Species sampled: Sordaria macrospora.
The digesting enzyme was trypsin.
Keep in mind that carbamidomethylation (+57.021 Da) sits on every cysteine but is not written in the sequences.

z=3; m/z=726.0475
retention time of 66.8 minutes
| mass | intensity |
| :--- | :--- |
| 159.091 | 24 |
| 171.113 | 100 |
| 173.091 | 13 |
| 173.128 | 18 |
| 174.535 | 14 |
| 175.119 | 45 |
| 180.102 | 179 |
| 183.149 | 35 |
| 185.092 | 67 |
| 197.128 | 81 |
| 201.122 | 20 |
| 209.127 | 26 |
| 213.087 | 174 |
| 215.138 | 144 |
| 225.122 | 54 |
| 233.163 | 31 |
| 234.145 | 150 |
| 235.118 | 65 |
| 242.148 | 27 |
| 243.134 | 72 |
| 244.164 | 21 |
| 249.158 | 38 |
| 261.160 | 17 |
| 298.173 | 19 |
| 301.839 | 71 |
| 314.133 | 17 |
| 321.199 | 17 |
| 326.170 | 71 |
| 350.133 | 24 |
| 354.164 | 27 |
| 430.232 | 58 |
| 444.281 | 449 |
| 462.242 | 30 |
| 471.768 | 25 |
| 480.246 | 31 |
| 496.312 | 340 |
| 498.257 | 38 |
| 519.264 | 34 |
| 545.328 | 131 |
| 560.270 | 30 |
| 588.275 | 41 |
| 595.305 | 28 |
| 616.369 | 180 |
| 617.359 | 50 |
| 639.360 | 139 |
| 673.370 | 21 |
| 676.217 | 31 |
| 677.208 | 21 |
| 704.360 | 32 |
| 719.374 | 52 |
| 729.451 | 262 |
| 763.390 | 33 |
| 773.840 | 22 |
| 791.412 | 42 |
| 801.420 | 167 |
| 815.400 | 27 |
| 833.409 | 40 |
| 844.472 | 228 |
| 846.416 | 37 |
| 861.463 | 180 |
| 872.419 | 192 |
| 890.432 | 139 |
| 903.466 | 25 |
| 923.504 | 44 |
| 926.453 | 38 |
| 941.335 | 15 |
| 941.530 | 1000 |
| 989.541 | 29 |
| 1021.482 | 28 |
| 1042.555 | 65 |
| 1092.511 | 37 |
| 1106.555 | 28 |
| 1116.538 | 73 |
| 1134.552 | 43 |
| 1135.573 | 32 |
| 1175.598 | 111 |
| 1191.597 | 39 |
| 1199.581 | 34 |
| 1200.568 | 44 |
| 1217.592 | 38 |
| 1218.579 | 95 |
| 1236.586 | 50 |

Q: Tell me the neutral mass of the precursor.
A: 2175.121 Da, i.e. (m/z − 1.00728) × 3.

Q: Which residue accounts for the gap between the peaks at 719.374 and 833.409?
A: That is a gap of 114.035, so it matches asparagine (N) (residue mass 114.043).

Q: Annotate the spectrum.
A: internal-AT (173.09); internal-IS-CO (173.13); internal-PD-CO (185.09); internal-IS (201.12); internal-PD (213.09); a2 (215.14); b2-H2O (225.12); y2 (234.15); internal-PH (235.12); b2 (243.13); internal-TPD (314.13); internal-PDL (326.17); b3-H2O (354.16); y4 (444.28); internal-PHIN (462.24); internal-PDLAT (498.26); internal-PHING (519.26); y5 (545.33); b5-H2O (588.28); internal-PDLATP (595.31); y6 (616.37); b6 (719.37); y7 (729.45); b7-H2O (815.40); b7 (833.41); y8 (844.47); b8-H2O (872.42); b8 (890.43); y9-H2O (923.50); y9 (941.53); a10 (1106.56); b10-H2O (1116.54); b10 (1134.55); b11-H2O (1217.59); b11-NH3 (1218.58)

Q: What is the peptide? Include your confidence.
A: ELEPHINGPFTPDLATPISK
Chance of being right: 0.99

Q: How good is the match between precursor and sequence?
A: Against the calculated m/z of 726.0477, the error is -0.2 ppm.

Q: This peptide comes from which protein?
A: Aconitate hydratase, mitochondrial (SMACR_03518, A0A8S9A201), residues 348 to 367.

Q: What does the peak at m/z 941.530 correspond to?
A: The ion observed at m/z 941.530 is y9. It represents the last 9 residues (PDLATPISK), charge 1+.

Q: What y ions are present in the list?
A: y2, y4, y5, y6, y7, y8 and y9.